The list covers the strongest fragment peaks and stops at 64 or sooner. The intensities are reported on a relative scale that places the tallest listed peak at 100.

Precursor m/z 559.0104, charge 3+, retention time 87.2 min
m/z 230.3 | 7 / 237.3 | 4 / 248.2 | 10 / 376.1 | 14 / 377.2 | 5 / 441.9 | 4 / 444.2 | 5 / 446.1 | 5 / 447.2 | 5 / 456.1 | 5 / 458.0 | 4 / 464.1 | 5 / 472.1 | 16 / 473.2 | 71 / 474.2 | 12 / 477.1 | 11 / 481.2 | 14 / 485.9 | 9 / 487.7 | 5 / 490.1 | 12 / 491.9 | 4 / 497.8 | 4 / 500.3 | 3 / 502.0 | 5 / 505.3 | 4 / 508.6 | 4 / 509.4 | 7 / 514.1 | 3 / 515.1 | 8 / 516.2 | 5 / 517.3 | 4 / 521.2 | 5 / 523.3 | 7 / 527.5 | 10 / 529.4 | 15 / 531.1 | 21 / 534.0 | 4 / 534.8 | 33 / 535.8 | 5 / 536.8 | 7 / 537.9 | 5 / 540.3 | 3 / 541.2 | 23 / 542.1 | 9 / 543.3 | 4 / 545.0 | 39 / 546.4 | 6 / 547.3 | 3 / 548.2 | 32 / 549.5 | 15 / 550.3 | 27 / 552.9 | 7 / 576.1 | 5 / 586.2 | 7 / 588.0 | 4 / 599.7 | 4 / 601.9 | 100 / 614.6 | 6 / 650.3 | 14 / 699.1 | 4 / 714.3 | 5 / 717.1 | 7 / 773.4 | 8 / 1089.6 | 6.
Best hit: (tmt)-LFPSSSLQIPK(tmt)
Match confidence: 98%
Modified residues: a TMT 6/10/11-plex tag on the N-terminus and a TMT 6/10/11-plex tag on K11
Elemental formula: C73[13C]8H133N15[15N]2O20
Intensity explained: 44%
Backbone bonds with an ion: 5 of 10
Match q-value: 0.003
Protein match: Ubiquitin carboxyl-terminal hydrolase 53 (USP53, Q70EK8)
Residues the ladder does not order: L1-F2, P3-L7
Ions assigned: 376.1 (y1) | 377.2 (y1 isotope) | 472.1 (b2-H2O or b7-H2O++) | 473.2 (y2) | 474.2 (y2 isotope) | 481.2 (b7++) | 490.1 (b2) | 545.0 (y8++ or b8++) | 586.2 (y3) | 601.9 (b9++) | 650.3 (b10++) | 714.3 (y4) | 1089.6 (b8)

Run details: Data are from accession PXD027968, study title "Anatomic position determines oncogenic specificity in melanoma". Biological source: Homo sapiens. Recorded for this sample: strain: WM3918; material: melanoma cells; genotype: CRKL overexpression; extract: anti-V5 immunoprecipitation; multiplexed groups: V5-tagged CRKL bait (6 replicates) and untagged CRKL control (5 replicates). enzyme=trypsin. The instrument in this experiment was Orbitrap Fusion Lumos; ions were fragmented by CID. Fragment masses are of low resolution, good to about 0.5 m/z.